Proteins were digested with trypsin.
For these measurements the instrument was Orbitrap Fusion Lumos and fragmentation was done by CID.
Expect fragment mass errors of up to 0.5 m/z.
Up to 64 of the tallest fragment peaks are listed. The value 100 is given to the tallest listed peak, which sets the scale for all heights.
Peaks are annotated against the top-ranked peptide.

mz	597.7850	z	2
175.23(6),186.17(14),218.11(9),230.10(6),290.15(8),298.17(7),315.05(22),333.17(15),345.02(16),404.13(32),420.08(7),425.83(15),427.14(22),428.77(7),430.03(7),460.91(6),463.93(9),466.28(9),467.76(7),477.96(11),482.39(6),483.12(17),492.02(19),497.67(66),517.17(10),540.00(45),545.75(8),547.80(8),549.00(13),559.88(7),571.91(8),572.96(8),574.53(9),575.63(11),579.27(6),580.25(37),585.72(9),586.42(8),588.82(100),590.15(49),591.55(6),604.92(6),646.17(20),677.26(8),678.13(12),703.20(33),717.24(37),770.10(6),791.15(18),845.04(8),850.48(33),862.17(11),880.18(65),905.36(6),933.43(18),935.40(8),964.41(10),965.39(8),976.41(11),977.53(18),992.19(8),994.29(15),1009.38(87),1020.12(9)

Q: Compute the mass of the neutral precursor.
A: The value is 1193.555 Da, the product of (m/z − 1.00728) and 2.

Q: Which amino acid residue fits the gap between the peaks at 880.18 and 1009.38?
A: The two peaks differ by 129.20; this matches glutamate (E), residue mass 129.04.

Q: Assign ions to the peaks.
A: y(3) +ADK at 333.17, y(4) +A at 404.13, y(5) +I at 517.17, y(6) +E at 646.17, y(7) +A at 717.24, y(8) +Y at 880.18, y(9) +E at 1009.38, b(2) +GQ at 186.17, b(3) +E at 315.05, b(4) +Y at 477.96, b(5) +A at 549.00, b(6) +E at 678.13, b(7) +I at 791.15, b(8) +A at 862.17, b(9) +A at 933.43, b(3)-NH3 at 298.17, b(4)-NH3 at 460.91, a(9) at 905.36, parent-H2O++ at 588.82

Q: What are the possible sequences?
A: GQEYAEIAADK
ID confidence: 0.99

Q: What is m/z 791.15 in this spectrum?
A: m/z 791.15, ion b(7), the first 7 residues (GQEYAEI), charge 1+.

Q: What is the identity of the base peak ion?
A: Ion: parent-H2O++. m/z: 588.82. Corresponds to the whole peptide after loss of water.